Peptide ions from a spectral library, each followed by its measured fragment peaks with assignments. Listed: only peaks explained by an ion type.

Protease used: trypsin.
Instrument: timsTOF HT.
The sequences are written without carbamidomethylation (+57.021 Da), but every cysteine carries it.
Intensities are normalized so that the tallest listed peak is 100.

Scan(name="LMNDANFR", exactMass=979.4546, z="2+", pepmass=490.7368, ions={245.133: (2, "b2"), 322.184: (1, "y2"), 419.200: (1, "y3-NH3"), 425.675: (1, "y7-NH3 2+"), 434.196: (1, "y7 2+"), 436.230: (5, "y3"), 507.270: (16, "y4"), 605.263: (2, "y5-NH3"), 622.294: (20, "y5"), 719.313: (7, "y6-NH3"), 736.338: (100, "y6"), 850.354: (5, "y7-NH3"), 867.375: (33, "y7")})
Conf.: 99%

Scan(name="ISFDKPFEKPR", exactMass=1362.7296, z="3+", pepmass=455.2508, ions={272.174: (6, "y2"), 400.268: (5, "y3"), 417.557: (5, "y10 3+"), 442.754: (6, "y7-NH3 2+"), 451.264: (23, "y7 2+"), 508.782: (22, "y8 2+"), 529.309: (8, "y4"), 582.312: (9, "y9 2+"), 625.831: (100, "y10 2+"), 676.371: (5, "y5"), 682.375: (5, "precursor 2+"), 756.395: (14, "y6-NH3"), 773.432: (16, "y6"), 901.520: (19, "y7"), 1016.557: (6, "y8")})
Conf.: 99%

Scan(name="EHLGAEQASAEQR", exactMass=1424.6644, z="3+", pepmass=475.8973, ions={286.150: (17, "y2-NH3"), 303.176: (24, "y2"), 374.664: (26, "b7-NH3 2+"), 432.220: (38, "y3"), 490.238: (36, "b5-H2O"), 503.253: (33, "y4"), 508.250: (51, "b5"), 590.286: (100, "y5"), 637.291: (59, "b6"), 643.321: (17, "y6-H2O"), 661.327: (77, "y6"), 765.348: (42, "b7")})
Conf.: 99%